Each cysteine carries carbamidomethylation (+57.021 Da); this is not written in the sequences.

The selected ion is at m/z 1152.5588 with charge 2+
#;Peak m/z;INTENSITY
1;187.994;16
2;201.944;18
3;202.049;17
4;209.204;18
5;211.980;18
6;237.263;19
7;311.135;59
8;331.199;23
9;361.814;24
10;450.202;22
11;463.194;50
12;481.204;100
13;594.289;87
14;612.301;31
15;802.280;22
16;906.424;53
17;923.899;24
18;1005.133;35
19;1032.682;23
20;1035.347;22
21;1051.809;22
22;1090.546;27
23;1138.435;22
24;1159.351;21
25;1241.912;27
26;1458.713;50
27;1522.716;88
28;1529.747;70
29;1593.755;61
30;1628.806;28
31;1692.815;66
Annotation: 331.199 = y(3)+ +PSK, 906.424 = y(8)+, 1090.546 = y(10)+ +AI, 1522.716 = y(14)+, 1593.755 = y(15)+ +A, 1692.815 = y(16)+ +V, 311.135 = b(3)+ +(fo)-QPG, 612.301 = b(6)+ +STI, 1529.747 = b(15)+, 1458.713 = y(14)-CH4SO+, 481.204 = b(5)-H2O+, 594.289 = b(6)-H2O+
Call: (fo)-QPGSTIVAGDIM(ox)AIMTLDDPSK
Reliability: 40%

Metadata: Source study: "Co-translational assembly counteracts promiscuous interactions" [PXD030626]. The analysed material came from Saccharomyces cerevisiae. The sample: material: affinity pull-down eluate. The digesting enzyme was trypsin. Instrument for these spectra: Orbitrap Fusion Lumos. Where isotope peaks gave a fragment's charge, it was converted to its singly charged m/z.